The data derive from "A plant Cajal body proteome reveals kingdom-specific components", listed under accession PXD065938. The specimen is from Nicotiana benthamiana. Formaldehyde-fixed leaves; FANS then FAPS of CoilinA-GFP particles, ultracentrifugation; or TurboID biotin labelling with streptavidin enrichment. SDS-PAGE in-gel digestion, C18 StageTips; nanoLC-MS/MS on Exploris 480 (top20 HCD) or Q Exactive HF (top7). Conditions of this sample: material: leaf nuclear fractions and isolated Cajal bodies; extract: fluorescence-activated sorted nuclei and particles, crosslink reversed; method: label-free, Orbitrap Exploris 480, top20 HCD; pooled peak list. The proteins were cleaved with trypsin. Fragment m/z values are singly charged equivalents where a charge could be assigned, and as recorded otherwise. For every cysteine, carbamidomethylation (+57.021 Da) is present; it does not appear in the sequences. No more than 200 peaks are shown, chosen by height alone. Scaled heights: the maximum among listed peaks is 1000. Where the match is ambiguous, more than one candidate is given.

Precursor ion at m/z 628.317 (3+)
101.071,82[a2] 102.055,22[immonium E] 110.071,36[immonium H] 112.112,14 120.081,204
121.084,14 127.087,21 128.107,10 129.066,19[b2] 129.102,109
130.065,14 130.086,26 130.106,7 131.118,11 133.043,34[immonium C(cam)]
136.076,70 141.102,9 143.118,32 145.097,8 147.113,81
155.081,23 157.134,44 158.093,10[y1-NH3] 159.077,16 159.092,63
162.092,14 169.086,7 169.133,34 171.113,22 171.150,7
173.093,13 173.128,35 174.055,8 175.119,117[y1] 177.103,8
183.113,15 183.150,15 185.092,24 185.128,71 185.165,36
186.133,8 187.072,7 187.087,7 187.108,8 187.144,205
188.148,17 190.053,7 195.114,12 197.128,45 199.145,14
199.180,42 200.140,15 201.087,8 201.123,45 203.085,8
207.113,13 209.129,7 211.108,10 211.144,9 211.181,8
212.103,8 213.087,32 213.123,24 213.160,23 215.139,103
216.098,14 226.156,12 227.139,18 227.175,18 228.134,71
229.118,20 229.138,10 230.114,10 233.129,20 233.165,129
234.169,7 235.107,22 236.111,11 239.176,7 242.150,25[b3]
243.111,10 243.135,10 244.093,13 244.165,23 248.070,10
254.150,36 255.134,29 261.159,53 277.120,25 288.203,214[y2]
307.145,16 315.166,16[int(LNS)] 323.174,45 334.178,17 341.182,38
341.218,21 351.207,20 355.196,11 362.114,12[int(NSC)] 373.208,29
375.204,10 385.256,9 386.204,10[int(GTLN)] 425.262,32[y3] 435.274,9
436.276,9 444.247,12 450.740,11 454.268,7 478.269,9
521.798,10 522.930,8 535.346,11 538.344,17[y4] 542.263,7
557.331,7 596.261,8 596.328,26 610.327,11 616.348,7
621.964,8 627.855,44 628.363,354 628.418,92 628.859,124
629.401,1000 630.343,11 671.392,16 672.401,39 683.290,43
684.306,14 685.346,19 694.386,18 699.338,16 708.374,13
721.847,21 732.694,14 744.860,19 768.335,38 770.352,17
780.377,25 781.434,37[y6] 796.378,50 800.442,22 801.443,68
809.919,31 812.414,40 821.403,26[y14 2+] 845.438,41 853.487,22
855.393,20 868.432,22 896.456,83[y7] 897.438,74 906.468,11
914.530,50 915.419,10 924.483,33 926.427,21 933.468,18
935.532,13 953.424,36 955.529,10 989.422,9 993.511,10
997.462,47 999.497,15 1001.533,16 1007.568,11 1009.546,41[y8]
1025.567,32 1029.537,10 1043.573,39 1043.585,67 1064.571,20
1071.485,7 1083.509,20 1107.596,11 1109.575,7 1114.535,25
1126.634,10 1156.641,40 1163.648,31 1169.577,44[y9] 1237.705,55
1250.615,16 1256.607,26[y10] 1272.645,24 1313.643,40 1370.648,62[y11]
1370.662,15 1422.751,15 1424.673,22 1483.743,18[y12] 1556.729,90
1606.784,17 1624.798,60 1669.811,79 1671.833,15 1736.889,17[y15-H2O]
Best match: GALGTLNSCLN(+0.98)NELHLR 0.95
Modifications: deamidation on N11
Molecular formula: C78H131N25O27S
Calculated monoisotopic mass: 1881.9367 Da
Bond coverage: 13 of 16
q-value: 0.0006
Residues whose order the peaks leave open: G1-A2, G4-T5, N12-E13